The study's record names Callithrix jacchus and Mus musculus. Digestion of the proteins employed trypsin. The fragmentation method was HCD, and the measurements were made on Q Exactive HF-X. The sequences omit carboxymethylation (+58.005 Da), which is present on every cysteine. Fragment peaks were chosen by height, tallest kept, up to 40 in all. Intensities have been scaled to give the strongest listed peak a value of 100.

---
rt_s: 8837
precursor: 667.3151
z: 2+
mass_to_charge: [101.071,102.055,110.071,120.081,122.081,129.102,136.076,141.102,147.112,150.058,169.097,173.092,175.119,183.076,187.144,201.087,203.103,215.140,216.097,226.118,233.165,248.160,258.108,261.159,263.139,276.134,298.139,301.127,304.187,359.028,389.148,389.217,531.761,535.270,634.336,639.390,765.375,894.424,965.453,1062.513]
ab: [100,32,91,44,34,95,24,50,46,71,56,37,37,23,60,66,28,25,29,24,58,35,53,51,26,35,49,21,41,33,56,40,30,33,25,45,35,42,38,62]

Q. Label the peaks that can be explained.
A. y1-H2O (129.10), b2 (201.09), y10 (1062.51), internal-PAE (298.14), y1 (147.11), y8 (894.42), y9 (965.45), a2 (173.09), y2 (248.16), y7 (765.38), y5 (535.27), a1 (102.06), y10²⁺ (531.76), y6 (634.34), b2-H2O (183.08)

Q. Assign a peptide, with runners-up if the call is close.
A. {"EAAPAEMVSAETK": 0.90}

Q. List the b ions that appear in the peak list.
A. b2.

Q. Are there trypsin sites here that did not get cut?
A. There are none.